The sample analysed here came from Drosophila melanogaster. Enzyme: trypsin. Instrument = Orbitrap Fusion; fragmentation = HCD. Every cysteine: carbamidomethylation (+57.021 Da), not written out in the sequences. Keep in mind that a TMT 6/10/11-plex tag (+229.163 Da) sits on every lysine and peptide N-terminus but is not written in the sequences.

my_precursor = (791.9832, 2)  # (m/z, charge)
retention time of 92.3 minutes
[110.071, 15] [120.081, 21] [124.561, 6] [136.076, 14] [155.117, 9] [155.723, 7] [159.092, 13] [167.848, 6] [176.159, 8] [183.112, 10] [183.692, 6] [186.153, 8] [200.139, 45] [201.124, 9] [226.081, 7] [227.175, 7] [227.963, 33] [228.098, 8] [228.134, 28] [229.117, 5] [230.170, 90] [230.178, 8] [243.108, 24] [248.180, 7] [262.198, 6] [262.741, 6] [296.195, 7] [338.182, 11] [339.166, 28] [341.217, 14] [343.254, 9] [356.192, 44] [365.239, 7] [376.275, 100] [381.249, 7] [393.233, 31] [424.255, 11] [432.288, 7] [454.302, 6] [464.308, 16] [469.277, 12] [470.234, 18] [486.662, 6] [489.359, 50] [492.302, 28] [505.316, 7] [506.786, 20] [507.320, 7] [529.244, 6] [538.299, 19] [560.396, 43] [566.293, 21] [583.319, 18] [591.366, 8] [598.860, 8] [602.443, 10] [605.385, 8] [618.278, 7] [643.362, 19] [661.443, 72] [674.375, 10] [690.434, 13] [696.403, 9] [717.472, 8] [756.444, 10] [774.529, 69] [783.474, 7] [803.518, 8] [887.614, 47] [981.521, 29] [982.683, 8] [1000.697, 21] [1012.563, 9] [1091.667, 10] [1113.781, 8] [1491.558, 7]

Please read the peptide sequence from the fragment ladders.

The 2+ precursor at m/z 791.9832 corresponds to a neutral mass of 1581.952 Da.

y-ion ladder, read starting at the C-terminus, from H2O plus a proton (19.018):
y1 376.275: +357.257 = K(+229.16)
y2 489.359: +113.084 = L/I
y3 602.443: +113.084 = L/I
y4 717.472: +115.029 = D
y ion 1091.667: +374.195 = an unread stretch
Whole peptide (MH+) minus the last y ion: 491.29 = a gap that could be V + Y, after taking off the terminal +229.16

b ladder, read from the N-terminal end, beginning with a proton (1.007):
b1 393.233: +392.226 = Y with the terminal +229.16
b2 492.302: +99.069 = V
b3 605.385: +113.083 = L/I
b ion 981.521: +376.136 = an unread stretch
Mass difference, last b ion to MH+ minus H2O: 583.43 = an unread stretch

Between the cleavages of b 605.385 and y 717.472, by the precursor mass: 261.11 = a gap that could be F + N

These steps get as far as YVL[gap 261.11]DLLK, leaving the gaps open. Each L may be isoleucine.

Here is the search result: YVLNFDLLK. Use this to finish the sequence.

The gap of 261.11 is NF, calculated 261.111.
Its calculated mass is 1581.954 Da, and the precursor gives 1581.952.

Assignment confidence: 99%
Peak identities: y1 = 376.28, y2 = 489.36, y3 = 602.44, y4 = 717.47, y7 = 1091.67, b1 = 393.23, b2 = 492.30, b3 = 605.39, b6 = 981.52, y5-NH3++ = 424.26, a1 = 365.24, a2 = 464.31, parent-NH3++ = 783.47, imm(F) = 120.08, imm(Y) = 136.08, whole tag = 230.17